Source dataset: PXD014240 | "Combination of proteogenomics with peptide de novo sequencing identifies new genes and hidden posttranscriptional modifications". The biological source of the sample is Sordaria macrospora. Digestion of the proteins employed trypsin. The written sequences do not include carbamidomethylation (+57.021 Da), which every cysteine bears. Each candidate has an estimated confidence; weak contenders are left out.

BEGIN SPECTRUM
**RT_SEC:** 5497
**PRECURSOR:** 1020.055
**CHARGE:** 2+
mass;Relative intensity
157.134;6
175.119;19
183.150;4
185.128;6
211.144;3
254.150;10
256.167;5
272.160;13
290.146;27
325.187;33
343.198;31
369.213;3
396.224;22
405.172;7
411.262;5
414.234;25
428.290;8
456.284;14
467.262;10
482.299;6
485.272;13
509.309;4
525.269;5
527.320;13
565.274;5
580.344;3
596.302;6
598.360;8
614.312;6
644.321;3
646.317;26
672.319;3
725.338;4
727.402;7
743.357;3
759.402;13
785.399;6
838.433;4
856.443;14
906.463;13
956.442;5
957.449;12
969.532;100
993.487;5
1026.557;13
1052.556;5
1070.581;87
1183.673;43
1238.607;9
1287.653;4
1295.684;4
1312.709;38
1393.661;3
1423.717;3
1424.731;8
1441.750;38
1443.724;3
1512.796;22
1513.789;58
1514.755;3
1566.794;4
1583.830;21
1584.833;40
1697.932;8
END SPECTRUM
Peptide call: AISALAAEEITPIIGAIDDR
Confidence: 99%
Other contenders: nothing close
Share of listed intensity explained: 72%; Protein: NAD-dependent epimerase/dehydratase domain-containing protein (SMACR_00540, A0A8S9A1T6); Organism: Sordaria macrospora; Stretches of unproven order: A1-I2, P12-I13, G15-I17
Marked peaks:
ion	m/z
b10	969.532
b11	1070.581
y11	1183.673
y15 iso1	1584.833
y12	1312.709
y13	1441.750
b4-H2O	325.187
b4	343.198
y2	290.146
y6	646.317
y14	1512.796
y15	1583.830
y1	175.119
b9	856.443
b5	456.284
b3	272.160
b6	527.320
y7	759.402
b3-H2O	254.150
y13-NH3	1424.731
a5	428.290
b7	598.360
b8	727.402
y3	405.172
b2	185.128
a2	157.134
b11-H2O	1052.556
internal ALA	256.167
b9-H2O	838.433
b6-H2O	509.309
internal PI-CO	183.150
y12-NH3	1295.684
y15-NH3	1566.794
internal PI	211.144
b7-H2O	580.344